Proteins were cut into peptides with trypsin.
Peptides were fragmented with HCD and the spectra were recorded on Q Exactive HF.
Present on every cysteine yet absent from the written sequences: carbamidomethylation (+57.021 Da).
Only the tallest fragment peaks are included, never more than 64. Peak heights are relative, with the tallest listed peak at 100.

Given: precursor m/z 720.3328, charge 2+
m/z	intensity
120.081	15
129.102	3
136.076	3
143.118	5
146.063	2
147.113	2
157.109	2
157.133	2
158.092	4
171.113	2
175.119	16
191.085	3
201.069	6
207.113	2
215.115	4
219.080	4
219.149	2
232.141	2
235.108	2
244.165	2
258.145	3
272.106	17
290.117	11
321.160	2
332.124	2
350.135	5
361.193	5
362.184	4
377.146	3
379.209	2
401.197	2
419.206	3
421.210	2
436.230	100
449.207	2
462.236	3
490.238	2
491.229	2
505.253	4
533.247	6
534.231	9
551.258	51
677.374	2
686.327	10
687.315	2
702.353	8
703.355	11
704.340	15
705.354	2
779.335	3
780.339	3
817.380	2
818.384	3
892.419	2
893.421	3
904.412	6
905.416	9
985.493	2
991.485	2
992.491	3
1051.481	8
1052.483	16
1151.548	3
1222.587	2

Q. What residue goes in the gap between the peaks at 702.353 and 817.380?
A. The difference is 115.027, which corresponds to aspartate (D), residue mass 115.027.

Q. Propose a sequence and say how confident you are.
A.
#1 MSAVFSDGQEVNR	99%

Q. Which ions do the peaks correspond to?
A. b3-H2O = 272.106, y1 = 175.119, imm. F = 120.081, b3 = 290.117, y9 = 1051.481, y6 = 702.353, b2-H2O = 201.069, y8 = 904.412, int(FSD) = 350.135, y1-NH3 = 158.092, b2 = 219.080, int(SAV) = 258.145, a2 = 191.085, y7 isotope = 818.384, y7 = 817.380, int(FSD-H2O) = 332.124, y1-H2O = 157.109

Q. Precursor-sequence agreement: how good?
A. Theoretical m/z = 720.3328, thus error = 0.0 ppm.

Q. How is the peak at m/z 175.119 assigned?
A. You are looking at y1 at m/z 175.119, which corresponds to the last residue (R), charge 1+.